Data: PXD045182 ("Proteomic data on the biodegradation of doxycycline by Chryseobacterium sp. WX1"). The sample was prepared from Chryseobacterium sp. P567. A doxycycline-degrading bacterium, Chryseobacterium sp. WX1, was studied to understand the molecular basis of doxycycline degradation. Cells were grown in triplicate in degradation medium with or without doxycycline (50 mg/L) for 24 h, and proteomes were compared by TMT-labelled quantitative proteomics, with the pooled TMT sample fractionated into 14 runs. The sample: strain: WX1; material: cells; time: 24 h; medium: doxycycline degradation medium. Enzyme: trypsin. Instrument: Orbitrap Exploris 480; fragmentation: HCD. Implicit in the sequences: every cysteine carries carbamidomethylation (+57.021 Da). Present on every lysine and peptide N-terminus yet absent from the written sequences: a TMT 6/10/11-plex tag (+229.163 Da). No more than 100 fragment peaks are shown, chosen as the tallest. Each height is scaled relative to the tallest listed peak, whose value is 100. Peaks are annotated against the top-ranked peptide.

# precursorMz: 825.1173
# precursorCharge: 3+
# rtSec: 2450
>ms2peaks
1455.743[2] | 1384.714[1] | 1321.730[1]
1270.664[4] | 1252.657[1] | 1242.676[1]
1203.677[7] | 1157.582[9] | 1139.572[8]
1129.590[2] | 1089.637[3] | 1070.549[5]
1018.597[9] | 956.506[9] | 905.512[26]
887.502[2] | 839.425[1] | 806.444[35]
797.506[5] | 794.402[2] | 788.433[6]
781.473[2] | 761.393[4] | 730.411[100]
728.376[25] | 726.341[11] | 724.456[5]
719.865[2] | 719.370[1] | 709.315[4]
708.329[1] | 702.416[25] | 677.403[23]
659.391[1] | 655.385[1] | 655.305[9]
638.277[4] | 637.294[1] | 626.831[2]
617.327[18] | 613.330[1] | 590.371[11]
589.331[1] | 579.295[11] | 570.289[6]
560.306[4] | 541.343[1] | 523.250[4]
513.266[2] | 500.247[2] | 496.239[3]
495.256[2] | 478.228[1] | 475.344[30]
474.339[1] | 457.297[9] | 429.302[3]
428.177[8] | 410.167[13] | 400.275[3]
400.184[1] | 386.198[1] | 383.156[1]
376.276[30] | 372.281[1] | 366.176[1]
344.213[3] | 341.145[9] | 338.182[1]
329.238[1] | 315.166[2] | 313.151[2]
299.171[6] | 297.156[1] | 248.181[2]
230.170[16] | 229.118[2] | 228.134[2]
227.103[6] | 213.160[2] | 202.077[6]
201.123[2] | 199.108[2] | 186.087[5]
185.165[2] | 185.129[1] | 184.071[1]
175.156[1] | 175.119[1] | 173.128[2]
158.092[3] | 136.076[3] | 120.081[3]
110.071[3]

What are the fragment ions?
376.276 (y1 +K), 475.344 (y2 +V), 590.371 (y3 +D), 677.403 (y4 +S), 806.444 (y5 +E), 905.512 (y6 +V), 1018.597 (y7 +L), 1089.637 (y8 +A), 1203.677 (y9 +N), 400.275 (b2 +GL), 560.306 (b3 +C), 617.327 (b4 +G), 730.411 (b5 +I), 956.506 (b7 +PE), 1070.549 (b8 +N), 1157.582 (b9 +S), 1270.664 (b10 +I), 1384.714 (b11 +N), 1455.743 (b12 +A), 659.391 (y4-H2O), 788.433 (y5-H2O), 887.502 (y6-H2O), 1139.572 (b9-H2O), 1252.657 (b10-H2O), 372.281 (a2), 589.331 (a4), 702.416 (a5), 1129.590 (a9), 1242.676 (a10), 158.092 (int NA-CO), 173.128 (int SI-CO), 185.129 (int AL), 185.165 (int LV-CO), 186.087 (int NA), 199.108 (int PE-CO), 201.123 (int SI), 213.160 (int LV), 227.103 (int PE), 228.134 (int IN), 229.118 (int VE), 297.156 (int NSI-H2O), 299.171 (int INA), 315.166 (int NSI), 341.145 (int PEN), 428.177 (int PENS), 655.305 (int PENSIN), 230.170 (tag ion)

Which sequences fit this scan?
GLCGIPENSINALVESDVK
ID confidence: 99%

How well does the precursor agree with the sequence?
The mass error is 0.0 ppm, as the calculated m/z is 825.1173.

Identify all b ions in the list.
b2, b3, b4, b5, b7, b8, b9, b10, b11 and b12.